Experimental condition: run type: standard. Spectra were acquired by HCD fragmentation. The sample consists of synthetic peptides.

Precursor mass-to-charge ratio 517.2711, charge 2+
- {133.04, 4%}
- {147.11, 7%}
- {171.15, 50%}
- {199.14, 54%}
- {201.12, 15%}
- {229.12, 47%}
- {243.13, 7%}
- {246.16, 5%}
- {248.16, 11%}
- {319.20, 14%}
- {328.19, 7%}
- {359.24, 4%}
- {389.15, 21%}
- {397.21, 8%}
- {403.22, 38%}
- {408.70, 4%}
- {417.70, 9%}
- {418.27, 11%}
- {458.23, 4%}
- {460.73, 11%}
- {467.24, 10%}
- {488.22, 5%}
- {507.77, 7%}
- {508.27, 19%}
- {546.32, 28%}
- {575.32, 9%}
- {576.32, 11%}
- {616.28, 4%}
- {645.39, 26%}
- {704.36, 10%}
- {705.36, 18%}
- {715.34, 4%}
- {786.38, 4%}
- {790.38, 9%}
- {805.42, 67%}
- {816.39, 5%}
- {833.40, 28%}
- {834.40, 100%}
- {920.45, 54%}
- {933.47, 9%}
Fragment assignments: y1 (147.11) | y2 (248.16) | y3 (319.20) | y4 (418.27) | y5 (546.32) | y6 (645.39) | y7 (805.42) | y7++ (403.22) | y8 (920.45) | y8++ (460.73) | b2 (229.12) | b3 (389.15) | b4 (488.22) | b5 (616.28) | b6 (715.34) | b7 (786.38) | a2 (201.12) | precursor-H2O++ (508.27) | imm C(cam) (133.04)
Candidate: IDC(+57.02)VQVATK, 0.99
Mods: carbamidomethylation on C3
Monoisotopic mass: 1032.5274 Da
Error: +0.3 ppm
Matched intensity: 52%
Backbone bonds with an ion: 8 of 8
Observed mass: 1032.528 Da